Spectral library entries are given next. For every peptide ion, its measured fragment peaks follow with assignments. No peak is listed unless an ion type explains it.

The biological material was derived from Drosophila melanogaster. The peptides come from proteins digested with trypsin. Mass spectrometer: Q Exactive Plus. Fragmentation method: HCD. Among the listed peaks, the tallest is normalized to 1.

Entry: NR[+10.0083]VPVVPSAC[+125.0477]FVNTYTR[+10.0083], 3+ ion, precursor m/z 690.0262
(157.097 0.06) [internal PS-CO]
(167.082 0.07) [internal PS-H2O]
(185.092 0.09) [internal PS]
(185.128 0.06) [y(1)+]
(197.129 0.03) [internal VP]
(238.119 0.09) [internal PSA-H2O]
(256.129 0.05) [internal PSA]
(286.175 0.03) [y(2)+]
(300.102 0.03) [internal AC[+125.0477]]
(338.212 0.03) [b(6)++]
(348.138 0.04) [internal C[+125.0477]F-CO]
(376.133 0.03) [internal C[+125.0477]F]
(380.229 0.07) [b(3)+]
(449.239 0.05) [y(3)+]
(456.769 0.03) [b(9)-H2O++]
(484.186 0.04) [internal PSAC[+125.0477]]
(548.355 0.06) [a(5)+]
(550.287 0.08) [y(4)+]
(576.350 0.39) [b(5)+]
(647.305 0.03) [y(5)-NH3+]
(647.424 0.24) [a(6)+]
(664.330 0.31) [y(5)+]
(675.419 1.00) [b(6)+]
(688.319 0.03) [y(11)-H2O++]
(697.327 0.30) [y(11)++]
(763.398 0.26) [y(6)+]
(841.493 0.03) [b(8)-H2O+]
(859.506 0.05) [b(8)+]
(902.548 0.03) [a(9)+]
(910.466 0.19) [y(7)+]
(930.541 0.09) [b(9)+]
(1138.524 0.23) [y(8)+]
(1158.598 0.07) [b(10)+]
(1209.562 0.14) [y(9)+]
(1296.593 0.14) [y(10)+]
(1305.669 0.03) [b(11)+]
(1375.635 0.03) [y(11)-H2O+]
(1393.647 0.19) [y(11)+]
Confidence: high, 99%